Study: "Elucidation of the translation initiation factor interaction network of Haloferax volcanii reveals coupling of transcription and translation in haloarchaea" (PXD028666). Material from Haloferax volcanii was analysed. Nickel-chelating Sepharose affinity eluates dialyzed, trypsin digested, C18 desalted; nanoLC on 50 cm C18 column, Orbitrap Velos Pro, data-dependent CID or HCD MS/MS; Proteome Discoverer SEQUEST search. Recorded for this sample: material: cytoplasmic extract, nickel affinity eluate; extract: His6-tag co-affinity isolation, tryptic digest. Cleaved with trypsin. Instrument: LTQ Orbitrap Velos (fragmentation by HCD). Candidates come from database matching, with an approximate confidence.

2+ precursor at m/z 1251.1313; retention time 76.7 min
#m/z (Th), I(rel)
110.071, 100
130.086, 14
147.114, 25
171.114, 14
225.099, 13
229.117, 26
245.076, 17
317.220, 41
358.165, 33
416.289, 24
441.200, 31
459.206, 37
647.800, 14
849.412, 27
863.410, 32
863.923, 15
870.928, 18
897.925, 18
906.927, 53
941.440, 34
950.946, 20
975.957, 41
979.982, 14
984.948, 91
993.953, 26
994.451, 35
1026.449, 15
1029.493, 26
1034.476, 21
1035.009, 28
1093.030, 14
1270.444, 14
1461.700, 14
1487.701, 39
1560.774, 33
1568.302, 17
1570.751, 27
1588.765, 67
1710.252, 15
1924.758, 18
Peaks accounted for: 147.11 is y1 +K, 317.22 is y3 +AV, 416.29 is y4 +V, 229.12 is b2 +ID, 358.17 is b3 +E, 459.21 is b4 +T, 1487.70 is b12, 1588.77 is b13 +T, 863.41 is b14²⁺ +H, 906.93 is b15²⁺ +S, 993.95 is b17²⁺ +SS, 1093.03 is b19²⁺ +VV, 130.09 is y1-NH3, 441.20 is b4-H2O, 1570.75 is b13-H2O, 897.93 is b15-H2O²⁺, 941.44 is b16-H2O²⁺, 984.95 is b17-H2O²⁺, 1034.48 is b18-H2O²⁺, 171.11 is internal VA, 225.10 is internal HS, 245.08 is internal DE, 110.07 is Imm-H, 994.45 is b17²⁺ isotope
Interpretation: IDETIEEIREMQTHSSSVVAVK
Certainty: 99%
Elemental formula: C105H177N29O39S; Bonds covered: 11 of 21; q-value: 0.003; Order not fixed by the main ion series: I1-D2, I5-Q12, A20-V21